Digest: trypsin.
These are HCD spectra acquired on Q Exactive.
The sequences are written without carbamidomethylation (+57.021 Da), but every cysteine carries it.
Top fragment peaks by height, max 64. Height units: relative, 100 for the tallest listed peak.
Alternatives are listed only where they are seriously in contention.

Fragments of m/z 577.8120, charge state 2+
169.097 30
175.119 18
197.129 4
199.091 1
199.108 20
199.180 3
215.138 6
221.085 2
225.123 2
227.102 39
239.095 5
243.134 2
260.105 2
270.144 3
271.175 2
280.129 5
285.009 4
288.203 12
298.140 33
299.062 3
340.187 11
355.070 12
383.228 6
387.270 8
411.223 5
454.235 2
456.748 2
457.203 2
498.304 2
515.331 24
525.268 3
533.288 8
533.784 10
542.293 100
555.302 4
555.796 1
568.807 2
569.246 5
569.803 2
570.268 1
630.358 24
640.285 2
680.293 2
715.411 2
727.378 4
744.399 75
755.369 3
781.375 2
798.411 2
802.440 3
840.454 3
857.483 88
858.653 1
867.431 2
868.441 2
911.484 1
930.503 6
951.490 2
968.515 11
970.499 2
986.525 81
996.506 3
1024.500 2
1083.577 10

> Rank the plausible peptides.
APELNDQVLR
Confidence in the match: near certain, 99%
Lower-ranked matches: none

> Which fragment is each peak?
| m/z | ion |
|---|---|
| 169.10 | b2 |
| 175.12 | y1 |
| 199.11 | internal-PE-CO |
| 215.14 | internal-EL-CO |
| 225.12 | internal-EL-H2O |
| 227.10 | internal-PE |
| 243.13 | internal-EL |
| 270.14 | a3 |
| 271.18 | y2-NH3 |
| 280.13 | b3-H2O |
| 288.20 | y2 |
| 298.14 | b3 |
| 340.19 | internal-PEL |
| 383.23 | a4 |
| 387.27 | y3 |
| 411.22 | b4 |
| 457.20 | internal-NDQV |
| 498.30 | y4-NH3 |
| 515.33 | y4 |
| 525.27 | b5 |
| 533.29 | y9-H2O 2+ |
| 533.78 | y9-NH3 2+ |
| 542.29 | y9 2+ |
| 568.81 | prec-H2O 2+ |
| 630.36 | y5 |
| 727.38 | y6-NH3 |
| 744.40 | y6 |
| 840.45 | y7-NH3 |
| 857.48 | y7 |
| 968.52 | y8-H2O |
| 986.53 | y8 |
| 1083.58 | y9 |